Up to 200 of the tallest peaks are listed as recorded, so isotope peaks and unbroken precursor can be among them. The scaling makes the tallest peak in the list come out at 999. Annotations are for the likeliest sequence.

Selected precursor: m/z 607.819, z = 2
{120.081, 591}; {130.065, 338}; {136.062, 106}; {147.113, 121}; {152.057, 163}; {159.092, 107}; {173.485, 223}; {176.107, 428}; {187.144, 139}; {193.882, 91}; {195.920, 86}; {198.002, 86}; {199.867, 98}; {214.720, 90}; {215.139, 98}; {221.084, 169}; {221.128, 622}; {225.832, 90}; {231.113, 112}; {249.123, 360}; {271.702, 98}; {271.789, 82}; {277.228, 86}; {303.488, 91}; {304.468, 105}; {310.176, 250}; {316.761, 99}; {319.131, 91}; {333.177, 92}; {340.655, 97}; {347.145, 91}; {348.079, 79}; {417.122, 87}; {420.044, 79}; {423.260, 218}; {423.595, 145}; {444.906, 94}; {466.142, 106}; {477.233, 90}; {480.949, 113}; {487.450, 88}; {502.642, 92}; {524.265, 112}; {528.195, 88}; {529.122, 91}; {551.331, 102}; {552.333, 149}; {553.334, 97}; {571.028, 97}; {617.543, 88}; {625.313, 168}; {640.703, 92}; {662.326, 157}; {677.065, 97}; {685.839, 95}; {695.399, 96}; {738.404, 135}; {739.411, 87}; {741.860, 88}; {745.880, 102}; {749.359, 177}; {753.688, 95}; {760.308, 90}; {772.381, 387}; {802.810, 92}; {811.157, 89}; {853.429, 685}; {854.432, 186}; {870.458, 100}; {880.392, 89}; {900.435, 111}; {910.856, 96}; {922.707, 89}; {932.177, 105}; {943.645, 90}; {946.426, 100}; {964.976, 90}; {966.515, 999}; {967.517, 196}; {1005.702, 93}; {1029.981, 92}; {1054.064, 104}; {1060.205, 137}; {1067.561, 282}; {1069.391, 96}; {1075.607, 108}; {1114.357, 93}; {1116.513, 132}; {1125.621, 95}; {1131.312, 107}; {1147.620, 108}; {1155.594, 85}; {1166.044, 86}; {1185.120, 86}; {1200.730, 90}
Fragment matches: immonium F at 120.081, y1 at 147.113, a2 at 221.128, b2-H2O at 231.113, b2 at 249.123, y2 at 310.176, y3 at 423.260, b4 at 477.233, y6 at 738.404, y6 M+1 at 739.411, y7 at 853.429, y7 M+1 at 854.432, y8 at 966.515, y8 M+1 at 967.517, y9 at 1067.561
Peptide call: FTLDESVLYK
Estimated confidence: 99%
PTMs: none; Chemical formula: C57H87N11O18; Matched intensity: 35%; Cleavages seen: 7 of 9; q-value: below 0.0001

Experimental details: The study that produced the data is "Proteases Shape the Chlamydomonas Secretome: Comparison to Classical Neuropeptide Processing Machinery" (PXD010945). The analysed material came from Chlamydomonas reinhardtii. Recorded for this sample: material: soluble secretome of mating gametes; extract: SDS-PAGE gel slice, tryptic digest. The proteins were cleaved with trypsin. Instrument: Orbitrap Fusion.